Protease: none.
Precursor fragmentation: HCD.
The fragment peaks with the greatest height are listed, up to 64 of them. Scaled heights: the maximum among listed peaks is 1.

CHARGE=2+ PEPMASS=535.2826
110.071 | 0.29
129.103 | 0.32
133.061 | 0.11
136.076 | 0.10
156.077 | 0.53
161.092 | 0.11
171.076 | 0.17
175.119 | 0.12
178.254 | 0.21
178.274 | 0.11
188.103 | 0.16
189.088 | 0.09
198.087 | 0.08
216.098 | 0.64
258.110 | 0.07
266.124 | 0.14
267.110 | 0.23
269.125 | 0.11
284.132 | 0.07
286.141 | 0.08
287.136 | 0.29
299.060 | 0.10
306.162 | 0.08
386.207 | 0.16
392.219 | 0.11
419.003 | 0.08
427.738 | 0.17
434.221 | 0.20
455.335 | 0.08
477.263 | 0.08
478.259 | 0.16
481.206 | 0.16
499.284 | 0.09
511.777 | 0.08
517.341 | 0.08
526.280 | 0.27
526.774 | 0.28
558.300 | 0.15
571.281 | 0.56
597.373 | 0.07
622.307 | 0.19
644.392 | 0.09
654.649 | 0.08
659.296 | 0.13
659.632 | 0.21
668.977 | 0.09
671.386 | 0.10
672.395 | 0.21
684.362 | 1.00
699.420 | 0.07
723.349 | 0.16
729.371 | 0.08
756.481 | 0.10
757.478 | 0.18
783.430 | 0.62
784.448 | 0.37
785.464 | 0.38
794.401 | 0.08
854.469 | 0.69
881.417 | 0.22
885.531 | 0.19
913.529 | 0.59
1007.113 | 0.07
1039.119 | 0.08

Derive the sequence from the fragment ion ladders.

Precursor record: m/z 535.2826 | charge 2+ | neutral mass 1068.551 Da.

Take water plus a proton (19.018) as the start and read the y series from the C-terminus:
y1 175.119: +156.101 = R
y2 306.162: +131.043 = M
y3 434.221: +128.059 = Q
y4 571.281: +137.060 = H
y5 684.362: +113.081 = L/I
y6 783.430: +99.068 = V
y7 854.469: +71.039 = A
Spacing between the final y ion and MH+: 215.09 = a mass that would fit N + T, or Q + S

Beginning at a proton (1.007), read the b ions from the N-terminus:
b2 216.098: +215.091 = a mass that would fit N + T, or Q + S
b3 287.136: +71.038 = A
b4 386.207: +99.071 = V
b5 499.284: +113.077 = L/I

Result: (215.091 Da)AVLHQMR, incomplete where a mass is shown. L stands for leucine or isoleucine, which have the same mass.

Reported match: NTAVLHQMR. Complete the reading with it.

215.091 = NT (calculated 215.091)
Total: 1068.550 Da calculated, 1068.551 Da from the precursor.

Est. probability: 0.99
Fragment annotation: 110.07 is Imm-H | 175.12 is y1 | 188.10 is a2 | 198.09 is b2-H2O | 216.10 is b2 | 266.12 is internal HQ | 269.13 is b3-H2O | 286.14 is y4²⁺ | 287.14 is b3 | 306.16 is y2 | 386.21 is b4 | 392.22 is y6²⁺ | 427.74 is y7²⁺ | 434.22 is y3 | 478.26 is y8²⁺ | 499.28 is b5 | 526.28 is p-H2O²⁺ | 526.77 is p-NH3²⁺ | 571.28 is y4 | 684.36 is y5 | 783.43 is y6 | 854.47 is y7